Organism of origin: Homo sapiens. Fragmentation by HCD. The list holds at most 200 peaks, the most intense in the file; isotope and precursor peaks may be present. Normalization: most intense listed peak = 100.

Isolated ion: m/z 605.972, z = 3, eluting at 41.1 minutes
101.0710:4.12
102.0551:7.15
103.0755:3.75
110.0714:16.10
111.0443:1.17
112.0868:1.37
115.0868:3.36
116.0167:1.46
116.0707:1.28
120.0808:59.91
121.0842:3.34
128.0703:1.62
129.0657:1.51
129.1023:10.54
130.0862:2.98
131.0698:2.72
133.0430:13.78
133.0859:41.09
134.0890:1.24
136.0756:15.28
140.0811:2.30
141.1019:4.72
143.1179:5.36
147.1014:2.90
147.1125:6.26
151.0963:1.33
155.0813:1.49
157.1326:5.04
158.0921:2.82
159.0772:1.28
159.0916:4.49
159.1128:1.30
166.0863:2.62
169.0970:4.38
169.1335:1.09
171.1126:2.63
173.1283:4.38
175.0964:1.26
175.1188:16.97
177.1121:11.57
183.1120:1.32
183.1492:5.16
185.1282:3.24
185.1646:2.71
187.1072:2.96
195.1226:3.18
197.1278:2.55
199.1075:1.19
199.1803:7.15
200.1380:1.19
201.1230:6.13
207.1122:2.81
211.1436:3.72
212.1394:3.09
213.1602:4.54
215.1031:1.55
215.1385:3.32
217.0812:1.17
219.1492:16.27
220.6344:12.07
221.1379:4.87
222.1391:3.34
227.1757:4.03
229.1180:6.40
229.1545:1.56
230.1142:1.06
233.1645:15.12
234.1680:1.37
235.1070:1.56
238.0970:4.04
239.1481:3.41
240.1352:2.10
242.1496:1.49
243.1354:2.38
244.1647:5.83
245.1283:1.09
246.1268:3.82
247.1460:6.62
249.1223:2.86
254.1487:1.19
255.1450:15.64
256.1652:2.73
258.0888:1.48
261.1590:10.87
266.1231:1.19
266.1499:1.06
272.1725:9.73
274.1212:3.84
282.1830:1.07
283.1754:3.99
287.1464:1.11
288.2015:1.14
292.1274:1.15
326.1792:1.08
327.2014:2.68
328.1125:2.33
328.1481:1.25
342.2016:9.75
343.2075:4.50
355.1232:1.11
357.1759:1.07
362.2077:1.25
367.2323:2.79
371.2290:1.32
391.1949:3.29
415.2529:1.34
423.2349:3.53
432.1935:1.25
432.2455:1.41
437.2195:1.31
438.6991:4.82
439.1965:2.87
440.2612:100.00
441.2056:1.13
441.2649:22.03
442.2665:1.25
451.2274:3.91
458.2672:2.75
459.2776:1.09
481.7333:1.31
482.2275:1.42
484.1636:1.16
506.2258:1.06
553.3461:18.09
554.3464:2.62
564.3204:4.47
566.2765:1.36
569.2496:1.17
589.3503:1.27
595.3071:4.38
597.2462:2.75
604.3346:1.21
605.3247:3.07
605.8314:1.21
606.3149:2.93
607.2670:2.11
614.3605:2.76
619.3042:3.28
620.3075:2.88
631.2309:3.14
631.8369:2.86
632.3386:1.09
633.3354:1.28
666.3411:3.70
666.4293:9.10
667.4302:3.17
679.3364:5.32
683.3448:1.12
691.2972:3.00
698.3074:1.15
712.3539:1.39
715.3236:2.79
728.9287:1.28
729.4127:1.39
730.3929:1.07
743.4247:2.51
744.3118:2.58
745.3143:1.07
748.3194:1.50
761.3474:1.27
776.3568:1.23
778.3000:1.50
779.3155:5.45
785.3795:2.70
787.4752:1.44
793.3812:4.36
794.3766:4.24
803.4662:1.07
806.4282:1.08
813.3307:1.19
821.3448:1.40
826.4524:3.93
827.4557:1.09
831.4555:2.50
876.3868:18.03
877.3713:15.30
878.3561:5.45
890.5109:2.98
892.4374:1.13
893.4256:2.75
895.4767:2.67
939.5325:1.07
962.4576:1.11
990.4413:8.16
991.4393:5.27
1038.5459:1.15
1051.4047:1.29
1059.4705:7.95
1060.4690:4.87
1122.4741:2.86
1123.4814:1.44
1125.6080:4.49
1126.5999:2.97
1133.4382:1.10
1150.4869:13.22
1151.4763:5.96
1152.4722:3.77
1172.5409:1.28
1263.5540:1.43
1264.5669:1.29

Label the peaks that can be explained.
y1 +R = 175.1188; y2 +P = 272.1725; y4 +PA = 440.2612; y4^2 = 220.6344; y5 +I = 553.3461; y6 +I = 666.4293; y7 +C(+57.02) = 826.4524; y8 +L = 939.5325; y10 +GE = 1125.6080; y11^2 +H = 631.8369; y13^2 +FC(+57.02) = 785.3795; b2 +VF = 247.1460; b5 +FC(+57.02)H = 691.2972; b6 +G = 748.3194; b7 +E = 877.3713; b8 +L = 990.4413; b9 +C(+57.02) = 1150.4869; b10 +I = 1263.5540; y1-NH3 = 158.0921; y2-NH3 = 255.1450; y3-NH3 = 326.1792; y4-NH3 = 423.2349; a2 = 219.1492; a8 = 962.4576; internal-PA-CO = 141.1019; internal-PA = 169.0970; internal-IP-CO = 183.1492; internal-II-CO = 199.1803; internal-IP = 211.1436; internal-EL-CO = 215.1385; internal-II = 227.1757; internal-EL = 243.1354; internal-LC(+57.02)-CO = 246.1268; internal-PAP = 266.1499; internal-LC(+57.02) = 274.1212; internal-IPA = 282.1830; internal-C(+57.02)HGE = 484.1636; immonium E = 102.0551; immonium H = 110.0714; immonium R-NH3 = 112.0868; immonium F = 120.0808; immonium C(cam) = 133.0430; immonium F 13C = 121.0842; y4^2 13C = 221.1379; y4 13C = 441.2649; y4 13C2 = 442.2665; y5 13C = 554.3464; y11^2 13C = 632.3386; y6 13C = 667.4302; y7 13C = 827.4557; b8 13C = 991.4393; b10 13C = 1264.5669

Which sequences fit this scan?
VFFC(+57.02)HGELC(+57.02)IIPAPR, confident, 99%

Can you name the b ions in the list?
b2, b5, b6, b7, b8, b9 and b10.

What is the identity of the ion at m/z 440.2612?
Assignment for m/z 440.2612: y4, i.e. the last 4 residues (PAPR), charge 1+.

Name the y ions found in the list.
y1, y2, y4, y5, y6, y7, y8, y10, y11 and y13.